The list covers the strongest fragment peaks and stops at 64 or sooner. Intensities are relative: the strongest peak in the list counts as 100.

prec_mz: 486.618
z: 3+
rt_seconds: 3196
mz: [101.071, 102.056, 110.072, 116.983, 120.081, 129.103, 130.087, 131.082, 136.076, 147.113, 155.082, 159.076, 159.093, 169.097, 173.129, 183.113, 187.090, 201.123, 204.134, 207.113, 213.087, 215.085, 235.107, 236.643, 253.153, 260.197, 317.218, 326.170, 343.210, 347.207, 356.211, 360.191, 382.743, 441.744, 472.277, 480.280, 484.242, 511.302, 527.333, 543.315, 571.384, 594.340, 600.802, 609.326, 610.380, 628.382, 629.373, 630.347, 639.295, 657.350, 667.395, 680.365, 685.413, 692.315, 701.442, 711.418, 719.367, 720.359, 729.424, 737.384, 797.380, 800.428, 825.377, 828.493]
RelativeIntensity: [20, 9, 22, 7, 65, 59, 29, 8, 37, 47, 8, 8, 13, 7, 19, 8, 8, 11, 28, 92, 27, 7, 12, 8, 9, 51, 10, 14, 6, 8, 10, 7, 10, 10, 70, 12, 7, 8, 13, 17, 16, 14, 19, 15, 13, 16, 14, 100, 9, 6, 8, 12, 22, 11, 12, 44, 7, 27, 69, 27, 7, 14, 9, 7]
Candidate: VSRLATTVSAPDLK, 0.99
Modified residues: none
Elemental formula: C63H112N18O21
Intensity explained: 43%
Protein: Microtubule-associated protein 4 (Map4, P27546)
Location: 893-906
Species: Mus musculus
Residues the ladder does not order: V1-R3, L4-A5, P11-D12
Labelled peaks:
- y1, 147.11
- y2, 260.20
- y4, 472.28
- y4(2+), 236.64
- y5, 543.32
- y6, 630.35
- b3, 343.21
- b5, 527.33
- b6, 628.38
- b7, 729.42
- b8, 828.49
- y1-18, 129.10
- y1-17, 130.09
- b2-18, 169.10
- b7-18, 711.42
- b7-18(2+), 356.21
- int PDL, 326.17

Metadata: Sample organism: Mus musculus. Sample details: strain: C57BL/10J; extract: SDS lysate, MED FASP LysC and trypsin digest. Digestion of the proteins employed trypsin. Fragmentation: HCD; instrument: Q Exactive HF.